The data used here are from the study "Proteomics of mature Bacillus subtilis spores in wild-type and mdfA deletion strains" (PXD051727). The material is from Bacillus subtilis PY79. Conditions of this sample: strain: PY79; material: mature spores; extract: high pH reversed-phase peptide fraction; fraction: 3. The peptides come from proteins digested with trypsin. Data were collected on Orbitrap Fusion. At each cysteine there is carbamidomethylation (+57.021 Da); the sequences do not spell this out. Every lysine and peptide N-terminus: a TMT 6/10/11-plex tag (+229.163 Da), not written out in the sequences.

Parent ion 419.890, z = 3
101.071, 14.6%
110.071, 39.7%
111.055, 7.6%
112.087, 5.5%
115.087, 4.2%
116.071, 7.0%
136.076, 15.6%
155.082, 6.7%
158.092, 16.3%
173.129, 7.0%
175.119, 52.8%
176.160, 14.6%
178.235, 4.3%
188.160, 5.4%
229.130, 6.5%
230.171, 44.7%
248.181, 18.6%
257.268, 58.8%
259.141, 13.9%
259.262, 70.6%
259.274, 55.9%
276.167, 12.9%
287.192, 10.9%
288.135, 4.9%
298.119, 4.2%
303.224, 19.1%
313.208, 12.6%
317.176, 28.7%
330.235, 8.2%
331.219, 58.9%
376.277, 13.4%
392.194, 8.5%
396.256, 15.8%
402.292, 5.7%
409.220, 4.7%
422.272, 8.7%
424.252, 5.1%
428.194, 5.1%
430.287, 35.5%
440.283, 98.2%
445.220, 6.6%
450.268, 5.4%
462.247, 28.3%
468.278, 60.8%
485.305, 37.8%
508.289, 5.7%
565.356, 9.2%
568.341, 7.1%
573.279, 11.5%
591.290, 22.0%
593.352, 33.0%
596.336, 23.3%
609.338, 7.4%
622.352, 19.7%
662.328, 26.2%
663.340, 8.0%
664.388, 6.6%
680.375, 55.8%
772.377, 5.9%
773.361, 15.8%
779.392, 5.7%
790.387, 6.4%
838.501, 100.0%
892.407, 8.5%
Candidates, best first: {"THQAEWTR": "99%"}
Explained intensity: 45%
Peak assignments: 440.283 (a2), 468.278 (b2), 331.219 (b1), 175.119 (y1), 230.171 (cleaved tag), 110.071 (Imm-H), 462.247 (y3), 662.328 (y5), 596.336 (b3), 591.290 (y4), 303.224 (a1), 158.092 (y1-NH3), 773.361 (y6-NH3), 101.071 (Imm-Q), 259.141 (y2-NH3), 276.167 (y2), 573.279 (y4-H2O), 568.341 (a3), 445.220 (y3-NH3), 790.387 (y6), 772.377 (y6-H2O), 779.392 (b5-NH3), 112.087 (Imm-R-NH3), 450.268 (b2-H2O)